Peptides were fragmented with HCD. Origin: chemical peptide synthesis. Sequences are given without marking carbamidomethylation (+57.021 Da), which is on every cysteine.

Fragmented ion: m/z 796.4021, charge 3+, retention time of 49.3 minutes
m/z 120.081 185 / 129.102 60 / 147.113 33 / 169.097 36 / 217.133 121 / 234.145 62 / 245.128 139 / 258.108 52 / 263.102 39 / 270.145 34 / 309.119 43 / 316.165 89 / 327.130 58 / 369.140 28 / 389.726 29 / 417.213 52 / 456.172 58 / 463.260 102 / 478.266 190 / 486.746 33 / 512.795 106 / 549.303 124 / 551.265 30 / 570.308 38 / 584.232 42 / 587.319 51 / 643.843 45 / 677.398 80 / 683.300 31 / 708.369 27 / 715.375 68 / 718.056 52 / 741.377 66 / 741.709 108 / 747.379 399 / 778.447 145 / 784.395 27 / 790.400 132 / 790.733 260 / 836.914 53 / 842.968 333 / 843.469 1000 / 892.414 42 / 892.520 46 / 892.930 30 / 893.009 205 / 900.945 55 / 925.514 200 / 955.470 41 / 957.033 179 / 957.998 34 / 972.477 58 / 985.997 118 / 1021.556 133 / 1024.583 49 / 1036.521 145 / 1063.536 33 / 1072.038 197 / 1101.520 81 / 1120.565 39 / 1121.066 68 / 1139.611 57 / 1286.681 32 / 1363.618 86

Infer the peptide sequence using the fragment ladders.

The precursor, m/z 796.4021 with charge state 3+, has neutral mass 2386.184 Da.

The y ladder begins at 19.018 (water plus a proton) and is read from the C-terminus:
y1 147.113: +128.095 = K
y2 234.145: +87.032 = S
y4 478.266: +244.121 = a gap that fits F + P, or L/I + M (order open)
y5 549.303: +71.037 = A
y6 677.398: +128.095 = K
y7 778.447: +101.049 = T
y8 925.514: +147.067 = F
y9 1024.583: +99.069 = V
y10 1139.611: +115.028 = D
y11 1286.681: +147.070 = F
From the last y ion up to MH+: 1100.51 = a gap, not read here

Here is the b series, read from the N-terminus and starting from a proton (1.007):
b2 245.128: +244.121 = a gap that fits F + P, or L/I + M (order open)
b3 316.165: +71.037 = A
b4 417.213: +101.048 = T
b6 587.319: +170.106 = a gap that fits A + V, or G + L/I (order open)
b7 715.375: +128.056 = Q
b9 972.477: +257.102 = a gap that fits A + W, or C(+57.02) + P, or E + Q (order open)
b10 1101.520: +129.043 = E
b12 1363.618: +262.098 = a gap that fits D + F, or M + M (order open)

Sequence with mass gaps: [244.121]AT[170.106]Q[257.102]EFDVFTKA[244.121]SK.

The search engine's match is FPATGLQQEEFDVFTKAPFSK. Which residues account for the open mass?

The gap of 244.121 is FP, calculated 244.121.
The gap of 170.106 is GL, calculated 170.106.
The gap of 257.102 is QE, calculated 257.101.
The gap of 244.121 is PF, calculated 244.121.
Its calculated mass is 2386.185 Da, and the precursor gives 2386.184.

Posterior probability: 99%
What each peak is:
ion	m/z
immonium F	120.081
y1-H2O	129.102
y1	147.113
int PA	169.097
a2	217.133
y2	234.145
b2	245.128
int QE	258.108
int FD	263.102
int PAT	270.145
b3	316.165
y7 2+	389.726
b4	417.213
y8 2+	463.260
y4	478.266
y9 2+	512.795
y5	549.303
y10 2+	570.308
b6	587.319
y11 2+	643.843
y6	677.398
y12 2+	708.369
b7	715.375
y20 3+	747.379
y7	778.447
p-H2O 3+	790.400
p-NH3 3+	790.733
y14 2+	836.914
y15 2+	900.945
y8	925.514
b17 2+	955.470
b9	972.477
y17 2+	985.997
y9	1024.583
y18 2+	1036.521
y19 2+	1072.038
b10	1101.520
y20 2+	1120.565
y20 2+ 13C	1121.066
y10	1139.611
y11	1286.681
b12	1363.618